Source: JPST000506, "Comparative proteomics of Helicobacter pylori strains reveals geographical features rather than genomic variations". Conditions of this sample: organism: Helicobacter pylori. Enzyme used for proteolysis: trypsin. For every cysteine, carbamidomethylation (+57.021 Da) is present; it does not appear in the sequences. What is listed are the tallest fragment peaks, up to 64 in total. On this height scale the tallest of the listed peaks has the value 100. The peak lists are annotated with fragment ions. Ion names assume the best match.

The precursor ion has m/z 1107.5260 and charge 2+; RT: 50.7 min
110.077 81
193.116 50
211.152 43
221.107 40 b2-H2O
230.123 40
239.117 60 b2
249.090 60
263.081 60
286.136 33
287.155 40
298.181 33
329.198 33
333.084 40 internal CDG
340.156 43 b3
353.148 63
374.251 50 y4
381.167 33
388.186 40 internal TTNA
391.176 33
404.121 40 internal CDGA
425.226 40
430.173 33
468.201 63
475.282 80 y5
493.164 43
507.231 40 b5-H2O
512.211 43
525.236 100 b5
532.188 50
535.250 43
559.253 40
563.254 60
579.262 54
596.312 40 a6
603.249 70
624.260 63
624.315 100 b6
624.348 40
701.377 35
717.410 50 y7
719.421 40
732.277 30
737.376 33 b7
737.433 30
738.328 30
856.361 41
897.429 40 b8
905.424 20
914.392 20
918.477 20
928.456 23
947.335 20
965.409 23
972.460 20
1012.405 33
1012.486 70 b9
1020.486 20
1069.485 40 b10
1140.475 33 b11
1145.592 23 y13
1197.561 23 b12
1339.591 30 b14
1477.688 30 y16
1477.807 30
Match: HTTNAVICDGAGAASALETGVAK
Estimated confidence: almost certain, 99%
Elemental formula: C91H152N28O34S | Calculated monoisotopic mass: 2213.0746 Da | Error: -16.8 ppm | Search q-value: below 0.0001 | Stretches of unproven order: H1-T2, N4-A5, S15-A16, L17-E18, G20-K23